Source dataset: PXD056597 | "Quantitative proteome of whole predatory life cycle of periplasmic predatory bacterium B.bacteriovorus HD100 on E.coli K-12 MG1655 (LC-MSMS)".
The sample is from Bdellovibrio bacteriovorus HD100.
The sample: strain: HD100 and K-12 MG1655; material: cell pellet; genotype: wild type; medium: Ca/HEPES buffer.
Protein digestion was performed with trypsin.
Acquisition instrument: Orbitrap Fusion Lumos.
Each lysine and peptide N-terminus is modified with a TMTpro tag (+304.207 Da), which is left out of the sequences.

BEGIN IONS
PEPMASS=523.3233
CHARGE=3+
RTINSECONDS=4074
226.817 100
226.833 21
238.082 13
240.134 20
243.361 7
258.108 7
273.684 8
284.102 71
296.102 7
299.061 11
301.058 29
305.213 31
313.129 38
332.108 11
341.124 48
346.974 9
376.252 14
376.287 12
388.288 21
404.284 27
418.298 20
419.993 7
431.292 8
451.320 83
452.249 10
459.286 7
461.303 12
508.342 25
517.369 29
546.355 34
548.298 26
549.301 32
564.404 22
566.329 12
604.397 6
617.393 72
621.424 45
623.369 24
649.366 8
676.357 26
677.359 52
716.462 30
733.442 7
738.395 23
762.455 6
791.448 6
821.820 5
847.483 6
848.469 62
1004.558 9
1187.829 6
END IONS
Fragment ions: y1 (451.320); y2 (564.404); y3 (621.424); b1 (404.284); b2 (517.369); b3 (604.397); b4 (733.442); b5 (848.469); b7 (1004.558); a1 (376.287); int SED (332.108); whole tag (305.213)
Proposed peptide: VISEDVGLK
Certainty: secure
PTMs: only the fixed ones
Calculated mass: 1566.9478 Da
Precursor mass error: +0.2 ppm
Share of listed intensity explained: 28%
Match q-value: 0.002
Source protein: Chaperonin GroEL (groEL, Q6MRI1)
Location: 299-307